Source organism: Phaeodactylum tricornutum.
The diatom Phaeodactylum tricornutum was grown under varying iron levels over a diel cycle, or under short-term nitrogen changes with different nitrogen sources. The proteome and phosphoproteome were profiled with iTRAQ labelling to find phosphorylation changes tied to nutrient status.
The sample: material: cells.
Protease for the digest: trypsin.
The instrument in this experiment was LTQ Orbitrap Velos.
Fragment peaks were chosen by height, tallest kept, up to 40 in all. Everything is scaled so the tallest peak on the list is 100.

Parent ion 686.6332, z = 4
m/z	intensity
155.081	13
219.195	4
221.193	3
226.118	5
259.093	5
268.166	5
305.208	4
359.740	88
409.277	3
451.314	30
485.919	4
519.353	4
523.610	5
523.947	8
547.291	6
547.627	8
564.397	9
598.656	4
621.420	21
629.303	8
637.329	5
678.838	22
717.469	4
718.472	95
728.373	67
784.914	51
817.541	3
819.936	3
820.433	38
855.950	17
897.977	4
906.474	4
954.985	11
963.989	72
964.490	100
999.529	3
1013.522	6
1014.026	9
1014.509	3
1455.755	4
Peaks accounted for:
m/z 155.08: internal-PG
m/z 268.17: internal-PGI
m/z 359.74: y4²⁺
m/z 409.28: y5²⁺
m/z 451.31: y1
m/z 564.40: y2
m/z 621.42: y3
m/z 629.30: b7²⁺
m/z 678.84: b8²⁺
m/z 718.47: y4
m/z 728.37: b9²⁺
m/z 784.91: b10²⁺
m/z 817.54: y5
m/z 820.43: b11²⁺
m/z 855.95: b12²⁺
m/z 906.47: b13²⁺
m/z 954.99: b14-H2O²⁺
m/z 963.99: b14²⁺
m/z 964.49: b14²⁺+i
m/z 1013.52: b15²⁺
m/z 1014.03: b15²⁺+i
Assignment: [iTRAQ8plex]-EEFREFDVVIAATDVPGIK[iTRAQ8plex] (prob. 0.99)
Formula: C111[13C]14H199N29[15N]2O37
Mass error: -0.6 ppm
Matched intensity: 89%
Bond coverage: 12 of 18
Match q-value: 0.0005
From protein: Zeta-carotene desaturase, chloroplastic/chromoplastic (ZDS, B7FPC4)
Species: Phaeodactylum tricornutum